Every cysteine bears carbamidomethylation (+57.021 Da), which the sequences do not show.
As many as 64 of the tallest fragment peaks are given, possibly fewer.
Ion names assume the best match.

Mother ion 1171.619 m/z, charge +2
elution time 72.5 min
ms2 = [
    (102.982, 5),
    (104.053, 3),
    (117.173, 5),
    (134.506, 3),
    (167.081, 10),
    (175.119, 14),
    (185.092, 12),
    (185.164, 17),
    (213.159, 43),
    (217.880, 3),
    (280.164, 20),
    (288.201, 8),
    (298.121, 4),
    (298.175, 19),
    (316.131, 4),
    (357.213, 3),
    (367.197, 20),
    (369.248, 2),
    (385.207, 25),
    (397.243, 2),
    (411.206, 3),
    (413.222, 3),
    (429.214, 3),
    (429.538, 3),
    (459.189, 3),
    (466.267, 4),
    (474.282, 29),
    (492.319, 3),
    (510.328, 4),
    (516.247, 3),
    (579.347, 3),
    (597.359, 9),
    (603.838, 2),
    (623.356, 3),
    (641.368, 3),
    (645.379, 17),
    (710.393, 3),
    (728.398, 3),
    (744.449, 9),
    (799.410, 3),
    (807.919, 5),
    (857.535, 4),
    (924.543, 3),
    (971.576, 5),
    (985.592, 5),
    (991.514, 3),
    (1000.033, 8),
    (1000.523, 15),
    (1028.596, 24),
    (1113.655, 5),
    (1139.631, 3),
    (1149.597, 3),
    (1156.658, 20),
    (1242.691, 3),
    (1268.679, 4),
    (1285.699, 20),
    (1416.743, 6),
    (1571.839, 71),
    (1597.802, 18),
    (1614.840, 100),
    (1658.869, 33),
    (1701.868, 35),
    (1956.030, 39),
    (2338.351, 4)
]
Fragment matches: {"175.119": "y(1) +R", "288.201": "y(2) +L", "474.282": "y(3) +W", "645.379": "y(4) +K[Carbamyl]", "744.449": "y(5) +V", "857.535": "y(6) +I", "971.576": "y(7) +N", "1028.596": "y(8) +G", "1156.658": "y(9) +Q", "1285.699": "y(10) +E", "1416.743": "y(11) +M", "1614.840": "y(13) +PT", "807.919": "y(13)++", "1701.868": "y(14) +S", "1000.033": "y(17)++ +PSL", "213.159": "b(2) +VL", "641.368": "b(6)", "728.398": "b(7) +S", "1139.631": "y(9)-NH3", "1268.679": "y(10)-NH3", "1597.802": "y(13)-NH3", "799.410": "y(13)-NH3++", "991.514": "y(17)-NH3++", "623.356": "b(6)-H2O", "710.393": "b(7)-H2O", "185.164": "a(2)", "167.081": "int. PS-H2O", "185.092": "int. PS", "280.164": "int. PSL-H2O", "298.121": "int. MPS-H2O", "298.175": "int. PSL", "316.131": "int. MPS", "385.207": "int. PSLS", "429.214": "int. LMPS", "459.189": "int. PTME", "104.053": "M immonium"}
Interpretation: VLMPSLSPTMEQGNIVK[Carbamyl]WLR
Certainty: probable, 90%
Alternatives: none
Mods: carbamylation on K17
Elemental formula: C104H172N28O29S2
Explained intensity: 66%
Taxon: Mus musculus
Order not shown by the fragments: V1-L2, P4-L6, P8-T9

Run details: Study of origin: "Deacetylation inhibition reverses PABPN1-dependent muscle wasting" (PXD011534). Taxon: Mus musculus. Experimental condition: genotype: PABPN1 knockdown (shRNA); extract: acetyl-lysine peptide enrichment. Enzyme used for proteolysis: trypsin. Instrument used: Q Exactive.